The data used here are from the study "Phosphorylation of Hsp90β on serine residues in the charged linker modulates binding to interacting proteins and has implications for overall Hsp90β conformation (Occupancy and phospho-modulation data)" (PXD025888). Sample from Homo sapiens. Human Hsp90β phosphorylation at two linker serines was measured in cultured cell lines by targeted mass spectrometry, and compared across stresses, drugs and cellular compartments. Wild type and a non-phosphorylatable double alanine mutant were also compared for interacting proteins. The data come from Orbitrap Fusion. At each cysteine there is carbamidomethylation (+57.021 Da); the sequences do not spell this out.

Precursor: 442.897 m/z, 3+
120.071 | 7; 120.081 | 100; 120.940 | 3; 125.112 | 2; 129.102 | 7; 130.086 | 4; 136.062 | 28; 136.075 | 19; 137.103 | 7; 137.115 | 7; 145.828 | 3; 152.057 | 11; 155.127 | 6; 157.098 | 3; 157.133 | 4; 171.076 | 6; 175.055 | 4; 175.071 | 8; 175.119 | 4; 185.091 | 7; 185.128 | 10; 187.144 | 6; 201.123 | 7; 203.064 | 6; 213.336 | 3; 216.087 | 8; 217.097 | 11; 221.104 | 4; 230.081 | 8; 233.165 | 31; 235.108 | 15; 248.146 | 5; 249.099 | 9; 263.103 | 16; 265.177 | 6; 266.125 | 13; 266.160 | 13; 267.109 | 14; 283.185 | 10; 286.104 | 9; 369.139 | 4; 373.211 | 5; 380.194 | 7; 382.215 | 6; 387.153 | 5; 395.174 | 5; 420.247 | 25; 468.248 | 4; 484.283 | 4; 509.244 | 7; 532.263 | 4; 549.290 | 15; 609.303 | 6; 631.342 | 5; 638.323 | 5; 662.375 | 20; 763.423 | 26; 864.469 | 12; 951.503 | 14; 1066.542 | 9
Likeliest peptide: LFDSTTLEHQK[Label:13C(6)15N(2)] [near certain]
Calculated monoisotopic mass: 1325.6707 Da | Organism: Homo sapiens | Residues whose order the peaks leave open: L1-D3
Marked peaks: 120.081 (imm. F), 233.165 (a2), 763.423 (y6), 420.247 (y3), 662.375 (y5), 263.103 (int FD), 549.290 (y4), 235.108 (int FD-28), 951.503 (y8), 267.109 (int EH), 266.160 (y2-17), 266.125 (int HQ), 864.469 (y7), 283.185 (y2), 249.099 (int EH-18), 175.071 (int DS-28), 137.115 (y1-18), 380.194 (int LEH), 203.064 (int DS), 155.127 (y1), 265.177 (y2-18), 382.215 (y6(2+)), 373.211 (y6-18(2+)), 395.174 (int EHQ), 532.263 (y4-17)